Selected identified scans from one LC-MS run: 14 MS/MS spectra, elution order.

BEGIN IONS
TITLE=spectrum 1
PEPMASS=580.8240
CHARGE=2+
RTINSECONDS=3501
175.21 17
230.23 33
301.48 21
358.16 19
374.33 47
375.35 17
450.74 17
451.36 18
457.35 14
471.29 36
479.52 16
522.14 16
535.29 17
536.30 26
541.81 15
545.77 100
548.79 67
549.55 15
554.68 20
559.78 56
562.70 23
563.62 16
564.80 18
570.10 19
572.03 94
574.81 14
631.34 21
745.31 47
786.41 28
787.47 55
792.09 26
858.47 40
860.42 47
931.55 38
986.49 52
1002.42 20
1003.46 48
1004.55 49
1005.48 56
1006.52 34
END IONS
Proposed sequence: [TMT6plex]-AGLC[Carbamidomethyl]NLQR
Estimated confidence: high
Modifications: a TMT 6/10/11-plex tag on the N-terminus and carbamidomethylation on C4
Source protein: formate--tetrahydrofolate ligase (PAPYR_5307, A0ABQ8UMU2)
Position in protein: 410-417
Peak assignments: [(175.21, "y1"), (358.16, "b2"), (471.29, "b3"), (572.03, "precursor-H2O^2"), (631.34, "b4"), (745.31, "b5"), (786.41, "y6-NH3"), (858.47, "b6"), (860.42, "y7"), (986.49, "b7")]

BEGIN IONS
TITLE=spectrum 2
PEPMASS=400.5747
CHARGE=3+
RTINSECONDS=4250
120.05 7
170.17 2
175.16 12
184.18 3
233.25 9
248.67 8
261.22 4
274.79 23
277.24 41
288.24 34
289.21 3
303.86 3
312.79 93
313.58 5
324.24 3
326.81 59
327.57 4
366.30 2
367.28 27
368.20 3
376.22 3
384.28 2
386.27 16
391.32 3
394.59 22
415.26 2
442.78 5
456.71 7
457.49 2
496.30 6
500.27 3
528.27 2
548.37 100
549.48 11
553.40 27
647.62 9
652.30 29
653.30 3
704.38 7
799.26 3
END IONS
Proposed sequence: [TMT6plex]-HEGVFILR
Estimated confidence: high
Modifications: a TMT 6/10/11-plex tag on the N-terminus
Source protein: rRNA 2'-O-methyltransferase fibrillarin (PAPYR_3237, A0ABQ8UQ75)
Position in protein: 80-87
Peak assignments: [(120.05, "F immonium"), (175.16, "y1"), (184.18, "b1^2"), (248.67, "b2^2"), (274.79, "y4^2"), (277.24, "b3^2"), (288.24, "y2"), (324.24, "y5^2"), (326.81, "b4^2"), (367.28, "b1"), (368.20, "b1 iso1"), (384.28, "y3-NH3"), (391.32, "b5-H2O^2"), (394.59, "precursor-H2O^3"), (456.71, "b6^2"), (496.30, "b2"), (548.37, "y4"), (549.48, "y4 iso1"), (553.40, "b3"), (647.62, "y5"), (652.30, "b4"), (653.30, "b4 iso1"), (704.38, "y6")]

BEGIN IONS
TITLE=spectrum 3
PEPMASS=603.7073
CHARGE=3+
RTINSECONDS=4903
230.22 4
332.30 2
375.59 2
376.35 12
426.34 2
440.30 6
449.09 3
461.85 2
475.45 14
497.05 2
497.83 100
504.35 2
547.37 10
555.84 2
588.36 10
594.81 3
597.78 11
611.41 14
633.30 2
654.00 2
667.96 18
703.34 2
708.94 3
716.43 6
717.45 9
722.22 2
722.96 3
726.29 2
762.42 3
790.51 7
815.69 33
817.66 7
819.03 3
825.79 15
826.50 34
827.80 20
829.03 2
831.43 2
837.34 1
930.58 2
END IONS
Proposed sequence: [TMT6plex]-YK[TMT6plex]EDVQLVK[TMT6plex]
Estimated confidence: high
Modifications: a TMT 6/10/11-plex tag on the N-terminus, a TMT 6/10/11-plex tag on K2 and a TMT 6/10/11-plex tag on K9
Source protein: Beta-glucosidase 4 (PAPYR_3664, A0ABQ8URW1)
Position in protein: 70-78
Peak assignments: [(376.35, "y1"), (440.30, "b3^2"), (475.45, "y2"), (497.83, "b4^2"), (547.37, "b5^2"), (588.36, "y3"), (597.78, "precursor-H2O^3"), (611.41, "b6^2"), (667.96, "b7^2"), (716.43, "y4"), (717.45, "b8^2"), (815.69, "y5")]

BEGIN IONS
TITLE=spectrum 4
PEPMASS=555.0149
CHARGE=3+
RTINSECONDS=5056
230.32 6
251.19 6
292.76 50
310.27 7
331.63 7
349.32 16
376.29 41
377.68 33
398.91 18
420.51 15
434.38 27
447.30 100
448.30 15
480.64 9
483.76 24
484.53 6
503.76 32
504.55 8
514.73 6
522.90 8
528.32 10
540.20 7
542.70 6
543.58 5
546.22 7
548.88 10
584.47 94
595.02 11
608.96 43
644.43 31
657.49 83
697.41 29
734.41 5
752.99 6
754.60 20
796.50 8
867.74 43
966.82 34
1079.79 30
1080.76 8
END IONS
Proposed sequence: [TMT6plex]-AAGVEPIVLHAK[TMT6plex]
Estimated confidence: high
Modifications: a TMT 6/10/11-plex tag on the N-terminus and a TMT 6/10/11-plex tag on K12
Source protein: Histidine ammonia-lyase (PAPYR_117, A0ABQ8UWS1)
Position in protein: 186-197
Peak assignments: [(292.76, "y3^2"), (349.32, "y4^2"), (376.29, "y1"), (377.68, "b6^2"), (398.91, "y5^2"), (434.38, "b7^2"), (447.30, "y2"), (448.30, "y2 iso1"), (483.76, "b8^2"), (503.76, "y7^2"), (528.32, "b4"), (584.47, "y3"), (608.96, "b10^2"), (644.43, "b11^2"), (657.49, "b5"), (697.41, "y4"), (754.60, "b6"), (796.50, "y5"), (867.74, "b7"), (966.82, "b8"), (1079.79, "b9"), (1080.76, "b9 iso1")]

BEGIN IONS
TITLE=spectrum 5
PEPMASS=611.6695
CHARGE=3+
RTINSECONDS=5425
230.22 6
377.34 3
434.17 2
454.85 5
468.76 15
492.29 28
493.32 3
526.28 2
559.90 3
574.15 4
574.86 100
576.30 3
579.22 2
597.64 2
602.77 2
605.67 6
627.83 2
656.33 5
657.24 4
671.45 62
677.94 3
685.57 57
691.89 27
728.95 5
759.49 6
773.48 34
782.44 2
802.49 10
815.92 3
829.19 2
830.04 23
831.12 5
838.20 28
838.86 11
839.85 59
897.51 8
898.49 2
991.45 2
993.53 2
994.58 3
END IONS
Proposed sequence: [TMT6plex]-FDSK[TMT6plex]PDYAYLR
Estimated confidence: high
Modifications: a TMT 6/10/11-plex tag on the N-terminus and a TMT 6/10/11-plex tag on K4
Source protein: non-specific serine/threonine protein kinase (PAPYR_9415, A0ABQ8U8H0)
Position in protein: 307-317
Peak assignments: [(377.34, "b1"), (468.76, "b4^2"), (492.29, "b2"), (493.32, "b2 iso1"), (574.86, "b6^2"), (579.22, "b3"), (627.83, "y8^2"), (656.33, "b7^2"), (671.45, "y9^2"), (685.57, "y5"), (691.89, "b8^2"), (728.95, "y10^2"), (773.48, "b9^2"), (830.04, "b10^2"), (897.51, "y7"), (898.49, "y7 iso1")]

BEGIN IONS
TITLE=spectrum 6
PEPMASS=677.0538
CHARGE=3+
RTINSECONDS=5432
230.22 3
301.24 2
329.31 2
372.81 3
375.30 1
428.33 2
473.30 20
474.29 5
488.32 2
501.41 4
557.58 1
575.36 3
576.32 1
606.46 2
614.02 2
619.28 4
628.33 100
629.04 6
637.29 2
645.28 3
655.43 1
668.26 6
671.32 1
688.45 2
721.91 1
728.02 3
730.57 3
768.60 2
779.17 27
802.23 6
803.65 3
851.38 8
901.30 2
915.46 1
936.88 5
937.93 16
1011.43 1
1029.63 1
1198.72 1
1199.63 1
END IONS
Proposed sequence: [TMT6plex]-VVFLNPEQERDPK[TMT6plex]
Estimated confidence: high
Modifications: a TMT 6/10/11-plex tag on the N-terminus and a TMT 6/10/11-plex tag on K13
Source protein: Eukaryotic peptide chain release factor subunit 1 (PAPYR_376, A0ABQ8UVJ1)
Position in protein: 366-378
Peak assignments: [(329.31, "b1"), (372.81, "y4^2"), (428.33, "b2"), (473.30, "y2"), (474.29, "y2 iso1"), (501.41, "y6^2"), (575.36, "b3"), (576.32, "b3 iso1"), (688.45, "b4"), (728.02, "y10^2"), (779.17, "b11^2"), (851.38, "y12^2")]

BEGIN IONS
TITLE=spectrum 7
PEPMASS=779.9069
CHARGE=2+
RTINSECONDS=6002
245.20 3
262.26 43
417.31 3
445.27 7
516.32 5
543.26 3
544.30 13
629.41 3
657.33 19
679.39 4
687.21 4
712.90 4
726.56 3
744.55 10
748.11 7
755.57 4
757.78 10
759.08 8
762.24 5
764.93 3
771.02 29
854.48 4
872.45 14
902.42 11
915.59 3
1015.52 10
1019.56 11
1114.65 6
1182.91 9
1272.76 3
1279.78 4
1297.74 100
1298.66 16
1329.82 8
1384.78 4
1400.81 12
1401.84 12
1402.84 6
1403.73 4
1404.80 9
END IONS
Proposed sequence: [TMT6plex]-GGTVLSQFYDSR
Estimated confidence: high
Modifications: a TMT 6/10/11-plex tag on the N-terminus
Source protein: Uncharacterized protein (PAPYR_5575, A0ABQ8UHA3)
Position in protein: 449-460
Peak assignments: [(245.20, "y2-NH3"), (262.26, "y2"), (417.31, "a3"), (445.27, "b3"), (516.32, "a4"), (544.30, "b4"), (629.41, "a5"), (657.33, "b5"), (687.21, "y5"), (726.56, "b6-H2O"), (744.55, "b6"), (771.02, "precursor-H2O^2"), (854.48, "b7-H2O"), (872.45, "b7"), (902.42, "y7"), (1015.52, "y8"), (1019.56, "b8"), (1114.65, "y9"), (1182.91, "b9"), (1272.76, "y11"), (1279.78, "b10-H2O"), (1297.74, "b10"), (1298.66, "b10 iso1"), (1384.78, "b11")]

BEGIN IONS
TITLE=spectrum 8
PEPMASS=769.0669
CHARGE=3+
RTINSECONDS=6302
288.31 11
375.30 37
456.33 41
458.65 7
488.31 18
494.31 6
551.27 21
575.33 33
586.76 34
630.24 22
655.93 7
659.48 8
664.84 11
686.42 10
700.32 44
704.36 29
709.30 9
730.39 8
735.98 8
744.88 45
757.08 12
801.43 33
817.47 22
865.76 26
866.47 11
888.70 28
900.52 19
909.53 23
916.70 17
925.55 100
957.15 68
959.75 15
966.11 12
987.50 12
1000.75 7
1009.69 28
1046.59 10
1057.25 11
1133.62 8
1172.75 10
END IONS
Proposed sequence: [TMT6plex]-ATAGEAGEAGGASSAALESLSLR
Estimated confidence: high
Modifications: a TMT 6/10/11-plex tag on the N-terminus
Source protein: Highly reducing polyketide synthase sdnO (PAPYR_8743, A0ABQ8UFG9)
Position in protein: 2838-2860
Peak assignments: [(288.31, "y2 or y5^2"), (375.30, "y3"), (458.65, "b8^2"), (488.31, "y4"), (494.31, "b9^2"), (551.27, "b11^2"), (575.33, "y5"), (586.76, "b12^2"), (630.24, "b13^2"), (659.48, "b5"), (664.84, "b14-H2O^2"), (686.42, "y6-H2O or y15-H2O^2"), (700.32, "b15-H2O^2"), (704.36, "y6"), (709.30, "b15^2"), (730.39, "b6"), (735.98, "b16-H2O^2"), (744.88, "b16^2"), (801.43, "b17^2"), (817.47, "y7"), (865.76, "b18^2"), (888.70, "y19^2"), (900.52, "b19-H2O^2"), (909.53, "b19^2"), (957.15, "b20-H2O^2"), (966.11, "b20^2"), (987.50, "b9"), (1000.75, "b21-H2O^2"), (1009.69, "b21^2"), (1046.59, "y10"), (1057.25, "b22-H2O^2"), (1133.62, "y11")]

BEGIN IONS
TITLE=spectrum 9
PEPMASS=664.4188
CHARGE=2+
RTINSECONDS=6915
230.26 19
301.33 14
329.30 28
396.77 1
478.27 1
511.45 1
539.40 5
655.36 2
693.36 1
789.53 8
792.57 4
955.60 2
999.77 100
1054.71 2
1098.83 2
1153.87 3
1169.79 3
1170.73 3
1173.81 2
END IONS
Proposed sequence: [TMT6plex]-VPLPGVYVVR
Estimated confidence: high
Modifications: a TMT 6/10/11-plex tag on the N-terminus
Source protein: Nodal modulator 3 (PAPYR_3891, A0ABQ8UQM5)
Position in protein: 1065-1074
Peak assignments: [(301.33, "a1"), (329.30, "b1"), (511.45, "a3"), (539.40, "b3"), (789.53, "y7"), (792.57, "b6"), (955.60, "b7"), (999.77, "y9"), (1054.71, "b8"), (1153.87, "b9")]

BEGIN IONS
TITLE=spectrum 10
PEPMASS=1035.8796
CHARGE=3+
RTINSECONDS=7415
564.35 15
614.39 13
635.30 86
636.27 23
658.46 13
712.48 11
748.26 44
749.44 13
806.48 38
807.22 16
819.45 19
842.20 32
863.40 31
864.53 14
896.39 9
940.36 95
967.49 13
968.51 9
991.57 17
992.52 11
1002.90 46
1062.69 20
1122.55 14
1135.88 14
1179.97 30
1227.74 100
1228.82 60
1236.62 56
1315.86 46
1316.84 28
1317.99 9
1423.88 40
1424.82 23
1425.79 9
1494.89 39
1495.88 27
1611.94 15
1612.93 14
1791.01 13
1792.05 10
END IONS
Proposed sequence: [TMT6plex]-AGEM[Oxidation]TQPAPVPVAPAQPGVATAALPSFER
Estimated confidence: fairly high
Modifications: a TMT 6/10/11-plex tag on the N-terminus and oxidation on M4
Source protein: L-type lectin-like domain-containing protein (PAPYR_3401, A0ABQ8URN2)
Position in protein: 261-289
Peak assignments: [(614.39, "b10^2"), (635.30, "y5"), (636.27, "y5 iso1"), (658.46, "y13^2"), (712.48, "b12^2"), (806.48, "y16^2"), (819.45, "y7"), (842.20, "y17^2"), (863.40, "b6"), (864.53, "b6 iso1"), (896.39, "b16^2"), (940.36, "y19^2"), (991.57, "y9"), (992.52, "y9 iso1"), (1062.69, "y10"), (1122.55, "y23^2"), (1179.97, "b23^2"), (1227.74, "b10"), (1228.82, "b10 iso1"), (1236.62, "y25^2 or b24^2"), (1315.86, "y13"), (1316.84, "y13 iso1"), (1423.88, "b12"), (1424.82, "b12 iso1"), (1494.89, "b13"), (1495.88, "b13 iso1"), (1611.94, "y16"), (1612.93, "y16 iso1"), (1791.01, "b16"), (1792.05, "b16 iso1")]

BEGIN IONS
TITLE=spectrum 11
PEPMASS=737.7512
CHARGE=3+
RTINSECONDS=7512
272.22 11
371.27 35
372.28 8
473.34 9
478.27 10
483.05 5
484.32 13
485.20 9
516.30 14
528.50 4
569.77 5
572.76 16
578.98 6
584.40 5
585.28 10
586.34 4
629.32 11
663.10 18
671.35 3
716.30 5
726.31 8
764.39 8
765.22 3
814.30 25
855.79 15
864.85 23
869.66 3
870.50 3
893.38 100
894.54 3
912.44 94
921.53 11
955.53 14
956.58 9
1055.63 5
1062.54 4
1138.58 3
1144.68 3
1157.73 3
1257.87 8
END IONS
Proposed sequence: [TMT6plex]-QPATVTEVTWQGVTIPVR
Estimated confidence: fairly high
Modifications: a TMT 6/10/11-plex tag on the N-terminus
Source protein: Signal recognition particle subunit SRP68 (PAPYR_11330, A0ABQ8U6U6)
Position in protein: 257-274
Peak assignments: [(371.27, "y3"), (372.28, "y3 iso1"), (484.32, "y4"), (585.28, "y5"), (586.34, "y5 iso1"), (663.10, "b10-H2O^2"), (726.31, "b5"), (764.39, "b12^2"), (814.30, "b13^2"), (855.79, "b14-H2O^2"), (864.85, "b14^2"), (869.66, "y8"), (912.44, "b15-H2O^2")]

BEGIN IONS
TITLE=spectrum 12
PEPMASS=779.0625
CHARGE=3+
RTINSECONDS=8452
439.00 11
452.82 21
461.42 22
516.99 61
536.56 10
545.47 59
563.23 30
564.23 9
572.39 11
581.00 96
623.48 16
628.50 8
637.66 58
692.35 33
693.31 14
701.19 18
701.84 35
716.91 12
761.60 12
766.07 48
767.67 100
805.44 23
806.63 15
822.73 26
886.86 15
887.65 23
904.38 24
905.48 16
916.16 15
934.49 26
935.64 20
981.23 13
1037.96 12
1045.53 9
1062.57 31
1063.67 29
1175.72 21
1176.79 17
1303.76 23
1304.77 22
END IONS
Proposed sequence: [TMT6plex]-FFAGDHQGALQEIEGMLSR
Estimated confidence: high
Modifications: a TMT 6/10/11-plex tag on the N-terminus
Source protein: Coatomer subunit epsilon (CopE) (PAPYR_8051, A0ABQ8UBJ7)
Position in protein: 39-57
Peak assignments: [(452.82, "b6^2"), (516.99, "b7^2"), (545.47, "b8^2"), (563.23, "y5"), (564.23, "y5 iso1"), (581.00, "b9^2"), (628.50, "b10-H2O^2"), (637.66, "b10^2"), (692.35, "y6"), (693.31, "y6 iso1"), (701.84, "b11^2"), (766.07, "b12^2"), (805.44, "y7"), (806.63, "y7 iso1"), (822.73, "b13^2"), (886.86, "b14^2"), (904.38, "b6"), (905.48, "b6 iso1"), (934.49, "y8"), (935.64, "y8 iso1"), (981.23, "b16^2"), (1037.96, "b17^2"), (1045.53, "y9-NH3"), (1062.57, "y9"), (1175.72, "y10"), (1176.79, "y10 iso1"), (1303.76, "y12"), (1304.77, "y12 iso1")]

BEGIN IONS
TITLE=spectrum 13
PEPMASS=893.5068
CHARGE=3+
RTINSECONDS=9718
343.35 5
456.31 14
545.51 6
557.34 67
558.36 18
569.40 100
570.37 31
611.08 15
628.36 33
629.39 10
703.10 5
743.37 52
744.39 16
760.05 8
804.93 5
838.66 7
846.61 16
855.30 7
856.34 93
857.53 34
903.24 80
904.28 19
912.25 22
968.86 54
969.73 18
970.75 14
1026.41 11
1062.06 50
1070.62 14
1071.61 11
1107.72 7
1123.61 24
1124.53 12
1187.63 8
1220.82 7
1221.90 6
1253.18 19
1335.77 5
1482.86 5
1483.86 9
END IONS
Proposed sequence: [TMT6plex]-ILLPPESQIDC[Carbamidomethyl]LTIIDAPTAIR
Estimated confidence: high
Modifications: a TMT 6/10/11-plex tag on the N-terminus and carbamidomethylation on C11
Source protein: Exosome complex exonuclease RRP44 (PAPYR_4419, A0ABQ8ULG3)
Position in protein: 52-73
Peak assignments: [(343.35, "b1"), (456.31, "b2"), (557.34, "y5"), (558.36, "y5 iso1"), (569.40, "b3"), (570.37, "b3 iso1"), (611.08, "b9^2"), (628.36, "y6"), (629.39, "y6 iso1"), (743.37, "y7"), (744.39, "y7 iso1"), (804.93, "b12^2"), (846.61, "b13-H2O^2"), (855.30, "b13^2"), (856.34, "y8"), (857.53, "y8 iso1"), (903.24, "b14-H2O^2"), (912.25, "b14^2"), (968.86, "b15^2"), (1026.41, "b16^2"), (1062.06, "b17^2"), (1070.62, "y10"), (1071.61, "y10 iso1"), (1107.72, "b8"), (1187.63, "b20-H2O^2 or b20-NH3^2"), (1220.82, "b9"), (1221.90, "b9 iso1"), (1253.18, "b21^2"), (1335.77, "b10")]

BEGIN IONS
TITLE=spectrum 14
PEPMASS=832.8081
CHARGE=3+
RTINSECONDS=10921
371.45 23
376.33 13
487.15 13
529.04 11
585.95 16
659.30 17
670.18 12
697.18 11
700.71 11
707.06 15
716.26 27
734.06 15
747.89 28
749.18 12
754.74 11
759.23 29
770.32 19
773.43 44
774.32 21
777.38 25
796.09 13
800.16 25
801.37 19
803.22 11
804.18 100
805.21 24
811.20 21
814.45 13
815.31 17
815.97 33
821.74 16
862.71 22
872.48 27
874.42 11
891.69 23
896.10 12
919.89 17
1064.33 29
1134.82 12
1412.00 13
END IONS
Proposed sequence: [TMT6plex]-VVSEELLGLLGATLVGGC[Carbamidomethyl]QPVR
Estimated confidence: fairly high
Modifications: a TMT 6/10/11-plex tag on the N-terminus and carbamidomethylation on C18
Source protein: Hect e3 ubiquitin (PAPYR_5611, A0ABQ8UHC6)
Position in protein: 1519-1540
Peak assignments: [(659.30, "y5"), (697.18, "b12-H2O^2"), (716.26, "y6"), (773.43, "y7 or b5"), (804.18, "b14-H2O^2"), (862.71, "y17^2 or b15^2"), (872.48, "y8"), (919.89, "b17^2")]

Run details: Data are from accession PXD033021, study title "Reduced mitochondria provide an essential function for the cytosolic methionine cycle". Species sampled: Paratrimastix pyriformis. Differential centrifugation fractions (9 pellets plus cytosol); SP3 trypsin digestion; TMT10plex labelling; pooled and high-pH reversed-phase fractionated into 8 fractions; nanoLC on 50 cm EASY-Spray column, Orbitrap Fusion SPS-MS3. The sample: material: cells; tmt channels: differential centrifugation subcellular fractions (LOPIT). Peptides were generated by digestion with trypsin. Instrument = Orbitrap Fusion; fragmentation = CID. Fragment masses are of low resolution, good to about 0.5 m/z.